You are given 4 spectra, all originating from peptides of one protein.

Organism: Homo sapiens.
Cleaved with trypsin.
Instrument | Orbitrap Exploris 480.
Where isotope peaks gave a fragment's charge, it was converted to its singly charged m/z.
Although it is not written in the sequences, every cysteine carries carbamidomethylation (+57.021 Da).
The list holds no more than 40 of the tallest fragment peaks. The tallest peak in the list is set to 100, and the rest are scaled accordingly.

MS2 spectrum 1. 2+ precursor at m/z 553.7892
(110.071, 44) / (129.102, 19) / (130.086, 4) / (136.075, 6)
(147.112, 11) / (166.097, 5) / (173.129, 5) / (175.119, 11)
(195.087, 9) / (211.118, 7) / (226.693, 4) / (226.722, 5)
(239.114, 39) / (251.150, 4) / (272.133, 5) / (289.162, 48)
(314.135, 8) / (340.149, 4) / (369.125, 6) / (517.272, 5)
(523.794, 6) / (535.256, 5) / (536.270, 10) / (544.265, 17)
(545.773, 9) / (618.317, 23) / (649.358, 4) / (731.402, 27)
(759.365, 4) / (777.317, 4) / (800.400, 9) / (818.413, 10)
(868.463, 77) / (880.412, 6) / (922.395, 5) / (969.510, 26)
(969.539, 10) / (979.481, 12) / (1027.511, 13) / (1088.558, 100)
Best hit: HTHITLDNR
Posterior probability: 0.99
What each peak is:
175.119  y1
289.162  y2
517.272  y4
618.317  y5
731.402  y6
868.463  y7
969.510  y8
239.114  b2
818.413  b7
272.133  y2-NH3
800.400  b7-H2O
211.118  a2
251.150  internal HI
110.071  H immonium

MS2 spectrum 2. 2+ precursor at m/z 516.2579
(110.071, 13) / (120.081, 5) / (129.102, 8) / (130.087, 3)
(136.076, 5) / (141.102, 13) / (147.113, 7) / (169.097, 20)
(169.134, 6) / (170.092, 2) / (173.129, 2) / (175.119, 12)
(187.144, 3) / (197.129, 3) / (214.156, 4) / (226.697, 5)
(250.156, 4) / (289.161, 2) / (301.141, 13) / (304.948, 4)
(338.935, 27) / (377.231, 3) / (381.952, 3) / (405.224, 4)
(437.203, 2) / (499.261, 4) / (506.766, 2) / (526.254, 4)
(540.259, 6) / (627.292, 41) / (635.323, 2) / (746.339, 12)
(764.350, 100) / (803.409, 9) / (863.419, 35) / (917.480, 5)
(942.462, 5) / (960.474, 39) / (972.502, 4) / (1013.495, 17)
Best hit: APVHSSMFR
Posterior probability: 0.99
What each peak is:
175.119  y1
540.259  y4
627.292  y5
764.350  y6
863.419  y7
960.474  y8
169.097  b2
405.224  b4
746.339  y6-H2O
942.462  y8-H2O
250.156  b3-H2O
141.102  a2
377.231  a4
169.134  internal PV-CO
197.129  internal PV
110.071  H immonium
120.081  F immonium

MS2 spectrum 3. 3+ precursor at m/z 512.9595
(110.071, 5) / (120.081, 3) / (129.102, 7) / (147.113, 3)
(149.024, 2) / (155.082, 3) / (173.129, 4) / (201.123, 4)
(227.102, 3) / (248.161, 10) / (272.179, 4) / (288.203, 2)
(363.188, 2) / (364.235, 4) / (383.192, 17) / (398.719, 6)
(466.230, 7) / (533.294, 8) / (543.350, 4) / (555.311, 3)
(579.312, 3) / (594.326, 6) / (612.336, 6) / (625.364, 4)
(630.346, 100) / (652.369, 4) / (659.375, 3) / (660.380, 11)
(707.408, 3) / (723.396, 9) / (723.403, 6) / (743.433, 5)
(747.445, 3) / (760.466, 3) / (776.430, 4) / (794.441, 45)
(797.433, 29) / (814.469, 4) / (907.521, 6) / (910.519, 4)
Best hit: VTKPEPAALPGLDTK
Posterior probability: 0.99
What each peak is:
147.113  y1
248.161  y2
363.188  y3
533.294  y5
630.346  y6
743.433  y7
814.469  y8
201.123  b2
555.311  b5
652.369  b6
723.403  b7
794.441  b8
907.521  b9
129.102  y1-H2O
612.336  y6-H2O
776.430  b8-H2O
173.129  a2
155.082  internal PG
227.102  internal PE
383.192  internal PGLD
466.230  internal PEPAA
579.312  internal PEPAAL

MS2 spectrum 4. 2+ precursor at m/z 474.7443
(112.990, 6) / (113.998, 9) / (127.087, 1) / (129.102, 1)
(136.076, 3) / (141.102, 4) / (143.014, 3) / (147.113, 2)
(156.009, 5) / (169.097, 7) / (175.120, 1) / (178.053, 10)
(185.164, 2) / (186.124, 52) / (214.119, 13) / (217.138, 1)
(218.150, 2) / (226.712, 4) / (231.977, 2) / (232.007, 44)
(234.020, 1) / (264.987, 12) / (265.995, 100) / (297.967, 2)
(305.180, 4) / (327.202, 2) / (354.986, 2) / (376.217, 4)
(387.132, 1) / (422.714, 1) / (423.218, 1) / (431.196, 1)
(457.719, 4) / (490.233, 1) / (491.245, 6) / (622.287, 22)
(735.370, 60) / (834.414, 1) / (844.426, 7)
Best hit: NVLMDASAK
Posterior probability: 0.99
What each peak is:
147.113  y1
218.150  y2
305.180  y3
376.217  y4
491.245  y5
622.287  y6
735.370  y7
214.119  b2
327.202  b3
129.102  y1-H2O
186.124  a2
431.196  internal LMDA

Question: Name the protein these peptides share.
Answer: E3 ubiquitin-protein ligase HERC2 (HERC2, O95714).